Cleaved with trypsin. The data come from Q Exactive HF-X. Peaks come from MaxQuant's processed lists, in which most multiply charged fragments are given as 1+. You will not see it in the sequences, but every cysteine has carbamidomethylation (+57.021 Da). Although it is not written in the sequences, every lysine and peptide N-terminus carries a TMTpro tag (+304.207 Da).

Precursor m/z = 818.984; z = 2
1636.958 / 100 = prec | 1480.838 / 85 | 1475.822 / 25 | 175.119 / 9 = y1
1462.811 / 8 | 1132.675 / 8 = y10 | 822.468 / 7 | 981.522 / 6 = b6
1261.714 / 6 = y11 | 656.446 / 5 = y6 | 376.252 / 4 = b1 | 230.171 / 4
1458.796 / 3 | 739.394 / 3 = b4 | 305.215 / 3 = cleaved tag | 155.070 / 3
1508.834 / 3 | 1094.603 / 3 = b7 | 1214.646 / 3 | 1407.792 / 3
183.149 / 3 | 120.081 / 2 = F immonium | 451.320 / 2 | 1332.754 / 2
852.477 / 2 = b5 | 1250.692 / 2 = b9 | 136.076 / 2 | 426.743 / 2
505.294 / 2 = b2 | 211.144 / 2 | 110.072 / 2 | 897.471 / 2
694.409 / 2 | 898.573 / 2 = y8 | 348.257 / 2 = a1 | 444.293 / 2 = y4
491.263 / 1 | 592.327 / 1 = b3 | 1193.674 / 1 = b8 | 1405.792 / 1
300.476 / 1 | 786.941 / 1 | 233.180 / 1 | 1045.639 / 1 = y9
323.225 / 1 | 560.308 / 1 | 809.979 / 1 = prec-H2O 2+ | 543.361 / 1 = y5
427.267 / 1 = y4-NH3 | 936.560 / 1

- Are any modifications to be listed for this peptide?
  Negative.

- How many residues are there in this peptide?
  A total of 12 residues.

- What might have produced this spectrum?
  AESFLELVGLVR 99%

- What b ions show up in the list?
  b1, b2, b3, b4, b5, b6, b7, b8 and b9.

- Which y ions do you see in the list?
  y1, y4, y5, y6, y8, y9, y10 and y11.

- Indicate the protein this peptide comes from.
  Kelch-like protein 21 isoform X1 (LOC103055164, A0A9F2R9R6), residues 194 to 205.